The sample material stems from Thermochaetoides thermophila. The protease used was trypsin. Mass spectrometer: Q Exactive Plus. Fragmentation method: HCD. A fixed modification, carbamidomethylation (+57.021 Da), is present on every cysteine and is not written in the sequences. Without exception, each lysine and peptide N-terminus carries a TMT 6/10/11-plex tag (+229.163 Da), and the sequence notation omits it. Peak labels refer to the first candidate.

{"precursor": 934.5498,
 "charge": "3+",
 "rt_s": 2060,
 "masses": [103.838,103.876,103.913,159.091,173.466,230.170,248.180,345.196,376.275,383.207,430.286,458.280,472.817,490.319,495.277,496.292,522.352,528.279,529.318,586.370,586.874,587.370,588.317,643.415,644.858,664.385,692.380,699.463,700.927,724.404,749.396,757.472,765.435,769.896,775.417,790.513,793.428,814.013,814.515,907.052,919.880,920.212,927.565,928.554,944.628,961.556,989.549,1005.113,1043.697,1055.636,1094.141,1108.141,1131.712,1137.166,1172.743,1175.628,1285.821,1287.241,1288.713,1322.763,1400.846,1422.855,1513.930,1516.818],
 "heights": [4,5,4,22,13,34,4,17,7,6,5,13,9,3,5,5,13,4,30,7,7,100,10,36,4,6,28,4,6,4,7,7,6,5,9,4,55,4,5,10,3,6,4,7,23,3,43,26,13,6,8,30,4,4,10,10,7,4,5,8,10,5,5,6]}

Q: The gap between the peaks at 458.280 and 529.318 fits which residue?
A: The match is alanine (A): gap 71.038, residue mass 71.037.

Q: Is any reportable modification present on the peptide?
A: No reportable modification.

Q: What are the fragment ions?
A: 159.091 = imm W; 230.170 = cleaved tag; 345.196 = b1; 376.275 = y1; 383.207 = internal PVW; 430.286 = a2; 458.280 = b2; 472.817 = y5^2+; 490.319 = y3; 496.292 = internal PVWL; 522.352 = y6^2+; 528.279 = internal WLLD; 529.318 = b3; 586.874 = y7^2+; 587.370 = y4; 643.415 = y8^2+; 664.385 = a4; 692.380 = b4; 699.463 = internal LEVK; 700.927 = y9^2+; 724.404 = internal PVWLLD; 757.472 = y10^2+; 765.435 = a5; 775.417 = b5-H2O; 793.428 = b5; 814.013 = y11^2+; 814.515 = y11^2+ iso1; 907.052 = y12^2+; 928.554 = p-H2O^3+; 944.628 = y5; 961.556 = a7; 989.549 = b7; 1005.113 = y14^2+; 1043.697 = y6; 1055.636 = y15^2+; 1108.141 = b15^2+; 1137.166 = y16^2+; 1172.743 = y7; 1175.628 = b8; 1285.821 = y8; 1288.713 = b9; 1400.846 = y9; 1513.930 = y10; 1516.818 = b11

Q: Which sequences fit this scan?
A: DLAYTPVWLLDLEVKPGGK
Estimated probability: 99%

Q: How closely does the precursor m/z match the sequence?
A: The calculated m/z is 934.5522, so the error is -2.6 ppm.

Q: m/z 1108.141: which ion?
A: m/z 1108.141 corresponds to b15^2+, i.e. the first 15 residues (DLAYTPVWLLDLEVK), charge 2+.

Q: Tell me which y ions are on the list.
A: y1, y3, y4, y5, y6, y7, y8, y9, y10, y11, y12, y14, y15 and y16.